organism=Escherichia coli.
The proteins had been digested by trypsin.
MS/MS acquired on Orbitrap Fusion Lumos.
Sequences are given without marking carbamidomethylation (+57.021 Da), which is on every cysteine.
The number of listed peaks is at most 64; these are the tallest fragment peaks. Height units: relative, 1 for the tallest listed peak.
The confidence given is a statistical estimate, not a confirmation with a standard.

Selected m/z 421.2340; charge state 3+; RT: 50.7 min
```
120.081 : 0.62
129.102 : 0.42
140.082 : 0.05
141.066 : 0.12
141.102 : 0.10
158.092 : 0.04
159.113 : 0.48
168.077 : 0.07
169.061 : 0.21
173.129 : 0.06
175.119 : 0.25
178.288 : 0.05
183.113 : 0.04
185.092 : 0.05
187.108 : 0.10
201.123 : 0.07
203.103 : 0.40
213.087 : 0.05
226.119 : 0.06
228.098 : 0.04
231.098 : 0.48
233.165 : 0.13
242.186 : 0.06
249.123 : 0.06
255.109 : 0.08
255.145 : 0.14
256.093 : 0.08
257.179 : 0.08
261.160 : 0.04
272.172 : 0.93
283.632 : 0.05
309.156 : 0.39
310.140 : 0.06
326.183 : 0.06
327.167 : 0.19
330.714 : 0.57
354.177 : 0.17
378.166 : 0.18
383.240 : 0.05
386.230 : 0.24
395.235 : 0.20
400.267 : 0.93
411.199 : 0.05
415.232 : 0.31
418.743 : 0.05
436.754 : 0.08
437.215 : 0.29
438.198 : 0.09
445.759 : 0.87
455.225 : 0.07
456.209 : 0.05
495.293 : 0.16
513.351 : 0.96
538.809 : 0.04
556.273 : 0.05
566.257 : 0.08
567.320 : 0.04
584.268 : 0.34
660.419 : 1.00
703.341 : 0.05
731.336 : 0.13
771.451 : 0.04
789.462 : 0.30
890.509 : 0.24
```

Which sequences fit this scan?
QGSVTEFLKPR
ID confidence: confident
Alternative assignments: nothing close

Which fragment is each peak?
  175.12 y1
  272.17 y2
  400.27 y3
  513.35 y4
  257.18 y4++
  660.42 y5
  330.71 y5++
  789.46 y6
  395.24 y6++
  890.51 y7
  445.76 y7++
  495.29 y8++
  538.81 y9++
  567.32 y10++
  255.15 y2-NH3
  383.24 y3-NH3
  771.45 y6-H2O
  386.23 y6-H2O++
  436.75 y7-H2O++
  168.08 b2-H2O
  169.06 b2-NH3
  255.11 b3-H2O
  256.09 b3-NH3
  354.18 b4-H2O
  455.23 b5-H2O
  456.21 b5-NH3
  584.27 b6-H2O
  731.34 b7-H2O
  158.09 a2
  415.23 p-H2O+++
  159.11 int SV-CO
  173.13 int VT-CO
  183.11 int VT-H2O
  187.11 int SV
  201.12 int VT
  203.10 int TE-CO
  213.09 int TE-H2O
  231.10 int TE
  233.17 int FL-CO
  242.19 int LK
  261.16 int FL
  378.17 int TEF
  120.08 imm(F)

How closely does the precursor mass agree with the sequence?
The m/z calculates to 421.2348, so the error is -2.0 ppm.

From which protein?
DNA-directed RNA polymerase subunit alpha (rpoA, P0A7Z6), residues 2 to 12.